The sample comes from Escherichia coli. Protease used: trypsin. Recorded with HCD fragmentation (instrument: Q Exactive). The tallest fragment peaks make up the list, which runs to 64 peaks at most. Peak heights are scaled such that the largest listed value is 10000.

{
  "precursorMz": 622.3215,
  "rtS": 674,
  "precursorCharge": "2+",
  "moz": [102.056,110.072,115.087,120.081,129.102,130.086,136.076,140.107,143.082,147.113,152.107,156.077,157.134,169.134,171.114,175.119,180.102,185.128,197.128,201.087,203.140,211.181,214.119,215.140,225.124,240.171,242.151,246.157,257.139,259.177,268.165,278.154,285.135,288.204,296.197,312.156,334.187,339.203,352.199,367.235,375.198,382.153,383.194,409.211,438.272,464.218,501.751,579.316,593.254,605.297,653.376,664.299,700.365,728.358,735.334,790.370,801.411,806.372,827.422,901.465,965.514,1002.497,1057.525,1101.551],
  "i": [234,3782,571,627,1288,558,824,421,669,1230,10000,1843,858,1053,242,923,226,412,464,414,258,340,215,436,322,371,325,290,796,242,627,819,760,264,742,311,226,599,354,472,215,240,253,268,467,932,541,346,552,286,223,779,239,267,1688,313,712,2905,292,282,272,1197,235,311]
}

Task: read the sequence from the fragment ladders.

The uncharged mass of the precursor at m/z 622.3215 (2+) is 1242.628 Da.

Here is the y series, read from the C-terminus and starting from water plus a proton (19.018):
y1 147.113: +128.095 = K
y2 278.154: +131.041 = M
y? 464.218: +186.064 = maybe W, or A + D, or E + G; order not shown
y? 664.299: +200.081 = maybe A + E; order not shown
y? 735.334: +71.035 = A
y? 806.372: +71.038 = A
y? 1002.497: +196.125 = maybe P + V; order not shown
Whole peptide (MH+) minus the last y ion: 241.14 = maybe L/I + Q; order not shown

b ions, from the N-terminus, starting at a proton (1.007):
b2 143.082: +142.075 = tentatively A + A
b3 242.151: +99.069 = V
b? 438.272: +196.121 = maybe P + V; order not shown

From these steps alone: [gap 142.075]V[gap 196.121]AA[gap 200.081][gap 186.064]MK.

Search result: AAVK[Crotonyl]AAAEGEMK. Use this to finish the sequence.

AA accounts for the 142.075 gap (calc. 142.074).
K[Crotonyl] accounts for the 196.121 gap (calc. 196.121).
AE accounts for the 200.081 gap (calc. 200.080).
GE accounts for the 186.064 gap (calc. 186.064).
Peptide mass: 1242.628 Da (calculated).

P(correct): 0.99
Peak assignments: 102.056 -> immonium E, 115.087 -> a2, 129.102 -> y1-H2O, 130.086 -> y1-NH3, 143.082 -> b2, 147.113 -> y1, 214.119 -> AAA internal, 242.151 -> b3, 278.154 -> y2, 339.203 -> K[Crotonyl]AA internal, 367.235 -> AVK[Crotonyl] internal, 438.272 -> b4, 464.218 -> y4, 501.751 -> y9^2, 664.299 -> y6, 735.334 -> y7, 806.372 -> y8, 1002.497 -> y9